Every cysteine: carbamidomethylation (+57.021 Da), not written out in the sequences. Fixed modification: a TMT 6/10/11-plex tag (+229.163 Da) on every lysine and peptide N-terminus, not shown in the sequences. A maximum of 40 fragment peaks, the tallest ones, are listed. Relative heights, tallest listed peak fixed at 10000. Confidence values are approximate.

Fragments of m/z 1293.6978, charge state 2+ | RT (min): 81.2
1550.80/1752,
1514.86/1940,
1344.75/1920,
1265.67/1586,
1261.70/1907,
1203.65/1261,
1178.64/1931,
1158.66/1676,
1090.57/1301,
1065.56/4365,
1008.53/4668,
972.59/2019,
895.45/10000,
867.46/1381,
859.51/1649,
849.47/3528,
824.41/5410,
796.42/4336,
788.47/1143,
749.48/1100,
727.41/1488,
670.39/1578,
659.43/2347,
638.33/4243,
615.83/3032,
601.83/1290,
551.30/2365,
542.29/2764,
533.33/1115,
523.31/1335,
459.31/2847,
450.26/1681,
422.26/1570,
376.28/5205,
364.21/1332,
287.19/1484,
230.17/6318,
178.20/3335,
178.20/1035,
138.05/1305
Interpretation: GYTSWAIGLSVADLAESIM(+15.99)K
Posterior probability: 0.99
Other possibilities: none in contention
PTMs: oxidation on M19
Error: -0.2 ppm
Intensity explained: 75%
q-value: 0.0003
Protein: L-lactate dehydrogenase A chain (Ldha, P06151)
Order taken from the database: V11-D13, L14-I18
Marked peaks: y1+ 376.28; y2+ 523.31; b1+ 287.19; b2+ 450.26; b3+ 551.30; b4+ 638.33; b5+ 824.41; b6+ 895.45; b7+ 1008.53; b8+ 1065.56; b9+ 1178.64; b10+ 1265.67; b13+ 1550.80; y2-CH4SO+ 459.31; y4-CH4SO+ 659.43; y5-CH4SO+ 788.47; y6-CH4SO+ 859.51; y7-CH4SO+ 972.59; y9-CH4SO+ 1158.66; y11-CH4SO+ 1344.75; y13-CH4SO+ 1514.86; a2+ 422.26; a5+ 796.42; a6+ 867.46; p-CH4SO++ 1261.70; cleaved tag 230.17

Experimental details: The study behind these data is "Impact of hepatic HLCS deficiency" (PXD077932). The sample was obtained from Mus musculus. Enzyme used for proteolysis: trypsin. Peptides were fragmented with HCD and the spectra were recorded on Orbitrap Fusion Lumos.